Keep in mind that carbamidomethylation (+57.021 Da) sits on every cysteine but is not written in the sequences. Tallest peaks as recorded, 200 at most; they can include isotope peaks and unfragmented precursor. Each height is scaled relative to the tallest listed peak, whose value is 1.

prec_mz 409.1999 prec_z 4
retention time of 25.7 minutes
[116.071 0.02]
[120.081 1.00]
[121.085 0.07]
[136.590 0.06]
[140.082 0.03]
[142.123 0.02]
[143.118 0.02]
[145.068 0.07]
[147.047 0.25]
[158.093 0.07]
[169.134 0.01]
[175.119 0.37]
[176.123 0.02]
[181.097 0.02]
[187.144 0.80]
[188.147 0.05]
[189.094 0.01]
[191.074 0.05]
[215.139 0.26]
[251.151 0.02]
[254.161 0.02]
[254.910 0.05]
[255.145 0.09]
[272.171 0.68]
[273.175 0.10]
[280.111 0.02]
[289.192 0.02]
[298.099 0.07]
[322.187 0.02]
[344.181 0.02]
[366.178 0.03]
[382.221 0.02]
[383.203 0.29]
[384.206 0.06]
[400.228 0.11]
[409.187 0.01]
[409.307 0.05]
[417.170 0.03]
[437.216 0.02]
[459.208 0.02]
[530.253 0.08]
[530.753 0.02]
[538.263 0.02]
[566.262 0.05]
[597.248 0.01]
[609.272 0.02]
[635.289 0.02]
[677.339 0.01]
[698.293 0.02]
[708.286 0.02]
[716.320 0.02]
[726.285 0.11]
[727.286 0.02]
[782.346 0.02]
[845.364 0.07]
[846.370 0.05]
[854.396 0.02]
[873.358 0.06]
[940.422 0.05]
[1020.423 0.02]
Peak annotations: 175.119 = y1, 272.171 = y2, 136.590 = y2^2, 400.228 = y3, 854.396 = y6, 215.139 = b2, 344.181 = b3, 459.208 = b4, 940.422 = b8, 158.093 = y1-NH3, 254.161 = y2-H2O, 255.145 = y2-NH3, 382.221 = y3-H2O, 383.203 = y3-NH3, 677.339 = y5-NH3, 187.144 = a2, 251.151 = int. LH, 298.099 = int. HC, 322.187 = int. ALH, 437.216 = int. DALH, 120.081 = imm(F), 121.085 = imm(F)+i, 176.123 = y1+i, 188.147 = a2+i, 273.175 = y2+i, 384.206 = y3-NH3+i
Call: TLEDALHCFFQPR [confident, 99%]
Modifications: only the fixed ones | Formula: C73H108N20O21S | Theoretical neutral mass: 1632.7719 Da | Mass error: -0.8 ppm | Share of listed intensity explained: 76% | Taxon: Homo sapiens | Precursor neutral mass: 1632.770 Da | Order not shown by the fragments: T1-L2, A5-H7

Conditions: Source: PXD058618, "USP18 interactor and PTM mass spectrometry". Species of origin: Homo sapiens. The proteins had been digested by trypsin. Instrument = Q Exactive HF; fragmentation = HCD.